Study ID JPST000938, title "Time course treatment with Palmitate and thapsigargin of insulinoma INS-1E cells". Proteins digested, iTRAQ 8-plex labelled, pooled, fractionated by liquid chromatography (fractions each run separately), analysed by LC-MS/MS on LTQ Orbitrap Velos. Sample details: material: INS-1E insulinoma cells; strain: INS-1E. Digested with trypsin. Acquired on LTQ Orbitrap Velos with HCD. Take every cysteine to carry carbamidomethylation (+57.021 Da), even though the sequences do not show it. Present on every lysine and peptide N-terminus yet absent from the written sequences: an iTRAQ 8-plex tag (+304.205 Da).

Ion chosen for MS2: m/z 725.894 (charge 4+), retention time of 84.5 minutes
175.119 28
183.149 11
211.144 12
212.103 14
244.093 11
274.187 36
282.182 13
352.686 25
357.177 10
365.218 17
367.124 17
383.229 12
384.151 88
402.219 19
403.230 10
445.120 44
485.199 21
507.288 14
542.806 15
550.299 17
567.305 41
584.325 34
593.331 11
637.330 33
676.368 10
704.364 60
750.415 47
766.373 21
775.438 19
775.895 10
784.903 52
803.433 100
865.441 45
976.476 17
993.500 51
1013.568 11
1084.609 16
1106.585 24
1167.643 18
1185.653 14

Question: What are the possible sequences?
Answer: FDHVPLATPNGDILIQDLSFEVR
Estimated confidence: 90%

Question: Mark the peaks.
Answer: 175.12 = y1, 183.15 = internal PL-CO, 211.14 = internal PL, 212.10 = internal PN, 244.09 = internal QD, 274.19 = y2, 282.18 = internal PLA, 352.69 = b3²⁺, 357.18 = internal IQD, 383.23 = internal PLAT, 384.15 = internal PNGD, 402.22 = b4²⁺, 403.23 = y3, 507.29 = b6²⁺, 542.81 = b7²⁺, 550.30 = y4, 567.31 = b2, 584.33 = b8-H2O²⁺, 593.33 = b8²⁺, 637.33 = y5, 676.37 = a3, 704.36 = b3, 750.42 = y6, 775.44 = a4, 775.90 = b12-H2O²⁺, 784.90 = b12²⁺, 803.43 = b4, 865.44 = y7, 976.48 = y8-NH3, 993.50 = y8, 1013.57 = b6, 1084.61 = b7, 1106.59 = y9, 1185.65 = b8